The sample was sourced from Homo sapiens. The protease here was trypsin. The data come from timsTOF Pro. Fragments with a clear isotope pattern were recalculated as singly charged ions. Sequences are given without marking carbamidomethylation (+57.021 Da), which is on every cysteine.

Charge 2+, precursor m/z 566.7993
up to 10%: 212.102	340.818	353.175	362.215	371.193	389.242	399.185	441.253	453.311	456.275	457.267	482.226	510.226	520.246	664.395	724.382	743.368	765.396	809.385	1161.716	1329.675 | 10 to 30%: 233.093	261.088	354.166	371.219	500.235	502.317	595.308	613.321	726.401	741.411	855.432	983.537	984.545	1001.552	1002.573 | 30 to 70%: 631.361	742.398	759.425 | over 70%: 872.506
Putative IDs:
#1 MELQEIQ[Deamidated]LK (50%)
#2 MEIQEIQ[Deamidated]LK (50%)
These differ only by I and L, which have the same mass.
Assigned peaks, taking the likeliest candidate: 233.093 -> a(2)+, 261.088 -> b(2)+, 371.193 -> int ELQ, 389.242 -> y(3)+, 500.235 -> int ELQE, 502.317 -> y(4)+, 631.361 -> y(5)+, 741.411 -> y(6)-H2O+, 742.398 -> y(6)-NH3+, 759.425 -> y(6)+, 872.506 -> y(7)+, 983.537 -> y(8)-H2O+, 1001.552 -> y(8)+